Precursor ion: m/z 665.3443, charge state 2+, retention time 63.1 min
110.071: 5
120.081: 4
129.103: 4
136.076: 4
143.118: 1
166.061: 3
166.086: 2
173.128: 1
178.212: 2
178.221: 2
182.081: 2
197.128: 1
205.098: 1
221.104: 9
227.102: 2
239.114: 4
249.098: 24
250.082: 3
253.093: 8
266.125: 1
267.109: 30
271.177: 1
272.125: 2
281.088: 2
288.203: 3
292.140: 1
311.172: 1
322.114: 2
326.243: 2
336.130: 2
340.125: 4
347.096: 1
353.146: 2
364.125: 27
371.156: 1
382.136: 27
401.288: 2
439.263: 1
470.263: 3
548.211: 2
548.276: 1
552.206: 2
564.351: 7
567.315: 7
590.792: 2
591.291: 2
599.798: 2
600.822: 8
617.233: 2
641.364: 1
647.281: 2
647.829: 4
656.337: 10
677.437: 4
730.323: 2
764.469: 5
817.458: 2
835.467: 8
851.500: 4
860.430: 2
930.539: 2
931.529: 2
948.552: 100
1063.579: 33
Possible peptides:
1. EHDPSSIYLRI, 99%
Elemental formula: C59H92N16O19; Calculated monoisotopic mass: 1328.6725 Da; Precursor error: +1.2 ppm; Bonds covered: 10 of 10; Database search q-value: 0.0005; Protein: HEAT repeat-containing protein 5B (HEATR5B, Q9P2D3); Position in protein: 754-764
Assignments:
110.071: 5 = H immonium
120.081: 4 = n/a
129.103: 4 = n/a
136.076: 4 = Y immonium
143.118: 1 = n/a
166.061: 3 = n/a
166.086: 2 = n/a
173.128: 1 = n/a
178.212: 2 = n/a
178.221: 2 = n/a
182.081: 2 = n/a
197.128: 1 = n/a
205.098: 1 = n/a
221.104: 9 = n/a
227.102: 2 = n/a
239.114: 4 = a2
249.098: 24 = b2-H2O
250.082: 3 = n/a
253.093: 8 = internal HD
266.125: 1 = n/a
267.109: 30 = b2
271.177: 1 = y2-NH3
272.125: 2 = internal PSS
281.088: 2 = n/a
288.203: 3 = y2
292.140: 1 = n/a
311.172: 1 = n/a
322.114: 2 = n/a
326.243: 2 = n/a
336.130: 2 = n/a
340.125: 4 = n/a
347.096: 1 = n/a
353.146: 2 = n/a
364.125: 27 = b3-H2O
371.156: 1 = n/a
382.136: 27 = b3
401.288: 2 = y3
439.263: 1 = n/a
470.263: 3 = n/a
548.211: 2 = b5-H2O
548.276: 1 = internal PSSIY
552.206: 2 = n/a
564.351: 7 = y4
567.315: 7 = n/a
590.792: 2 = b10-H2O^2+
591.291: 2 = b10-H2O^2+ M+1
599.798: 2 = b10^2+
600.822: 8 = y10^2+
617.233: 2 = n/a
641.364: 1 = n/a
647.281: 2 = n/a
647.829: 4 = n/a
656.337: 10 = prec-H2O^2+
677.437: 4 = y5
730.323: 2 = n/a
764.469: 5 = y6
817.458: 2 = n/a
835.467: 8 = n/a
851.500: 4 = y7
860.430: 2 = n/a
930.539: 2 = y8-H2O
931.529: 2 = y8-NH3
948.552: 100 = y8
1063.579: 33 = y9

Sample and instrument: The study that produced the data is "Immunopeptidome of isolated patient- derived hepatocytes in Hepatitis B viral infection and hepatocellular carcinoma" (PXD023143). In terms of species, the sample is from Homo sapiens. Conditions of this sample: extract: HLA-I bound peptides (immunoprecipitation). The peptides were not produced by a protease digestion step. The peptide ions were fragmented by HCD; the mass spectrometer was Orbitrap Fusion Lumos.